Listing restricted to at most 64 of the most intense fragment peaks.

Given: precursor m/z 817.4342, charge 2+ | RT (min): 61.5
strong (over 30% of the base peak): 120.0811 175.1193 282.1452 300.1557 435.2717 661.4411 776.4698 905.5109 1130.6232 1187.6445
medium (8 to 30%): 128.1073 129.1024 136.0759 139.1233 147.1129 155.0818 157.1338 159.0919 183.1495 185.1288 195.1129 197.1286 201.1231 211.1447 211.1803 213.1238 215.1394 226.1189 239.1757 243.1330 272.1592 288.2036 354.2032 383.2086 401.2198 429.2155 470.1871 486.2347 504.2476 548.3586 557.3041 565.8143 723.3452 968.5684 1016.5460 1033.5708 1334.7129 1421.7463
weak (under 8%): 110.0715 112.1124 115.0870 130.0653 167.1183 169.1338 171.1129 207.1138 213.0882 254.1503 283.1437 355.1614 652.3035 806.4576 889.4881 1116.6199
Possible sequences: {"[+42.0106]-IGSFGPQEDLLFLR": "85%"}
PTMs: acetylation on the N-terminus
Mass error: +1.6 ppm
Explained intensity: 72%
Bonds covered: 12 of 13
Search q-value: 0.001
From protein: Acetyl-CoA carboxylase 1 (ACACA, Q13085)
Protein positions: 1688-1701
Taxon: Homo sapiens
Measured neutral mass: 1632.854 Da
Stretches of unproven order: I1-G2
Marked peaks: 120.08 = Imm-F | 128.11 = a1 | 155.08 = int(GP) | 175.12 = y1 | 185.13 = a2 | 195.11 = b2-H2O | 213.12 = b2 | 226.12 = int(PQ) | 272.16 = a3 | 282.15 = b3-H2O | 288.20 = y2 | 300.16 = b3 | 355.16 = int(PQE) | 429.22 = b4-H2O | 435.27 = y3 | 470.19 = int(PQED) | 486.23 = b5-H2O | 504.25 = b5 | 548.36 = y4 | 557.30 = y9-NH3++ | 565.81 = y9++ | 661.44 = y5 | 776.47 = y6 | 905.51 = y7 | 1016.55 = y8-NH3 | 1033.57 = y8 | 1130.62 = y9 | 1187.64 = y10 | 1334.71 = y11 | 1421.75 = y12

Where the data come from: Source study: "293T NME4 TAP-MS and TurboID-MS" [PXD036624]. Species: Homo sapiens. Recorded for this sample: strain: HEK293T; material: cells; treatment: bait: NME4. Proteolytic enzyme: trypsin. Setup: Q Exactive HF, HCD.